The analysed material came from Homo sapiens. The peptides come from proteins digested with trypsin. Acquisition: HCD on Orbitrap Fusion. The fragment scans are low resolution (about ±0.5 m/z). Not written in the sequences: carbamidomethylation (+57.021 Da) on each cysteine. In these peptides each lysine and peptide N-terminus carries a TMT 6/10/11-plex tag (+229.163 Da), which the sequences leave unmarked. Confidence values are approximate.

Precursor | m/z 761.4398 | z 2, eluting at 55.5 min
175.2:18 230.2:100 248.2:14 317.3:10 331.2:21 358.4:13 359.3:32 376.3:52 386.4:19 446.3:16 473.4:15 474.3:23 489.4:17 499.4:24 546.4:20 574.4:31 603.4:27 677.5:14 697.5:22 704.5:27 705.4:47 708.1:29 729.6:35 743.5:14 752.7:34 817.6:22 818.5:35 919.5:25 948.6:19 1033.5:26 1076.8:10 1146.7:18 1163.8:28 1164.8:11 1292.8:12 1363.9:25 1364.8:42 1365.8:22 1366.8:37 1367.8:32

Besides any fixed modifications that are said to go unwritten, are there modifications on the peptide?
Modifications to report: none.

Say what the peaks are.
331.2 a1, 358.4 y1-H2O, 359.3 b1, 376.3 y1, 446.3 b2, 489.4 y2, 546.4 a3, 574.4 b3, 603.4 y3, 704.5 y4, 705.4 b4, 752.7 precursor-H2O++, 817.6 y5, 818.5 b5, 919.5 b6, 948.6 y6, 1033.5 b7, 1076.8 y7, 1146.7 b8 or y8-NH3, 1163.8 y8, 1164.8 y8 isotope

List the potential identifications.
ESQMLTNLK (99%)

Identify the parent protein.
Centromere protein U (CENPU, Q71F23), residues 295 to 303.

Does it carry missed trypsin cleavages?
No missed sites.

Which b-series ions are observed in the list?
b1, b2, b3, b4, b5, b6 and b7.

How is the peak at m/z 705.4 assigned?
m/z 705.4 represents b4, namely the first 4 residues (ESQM), charge 1+.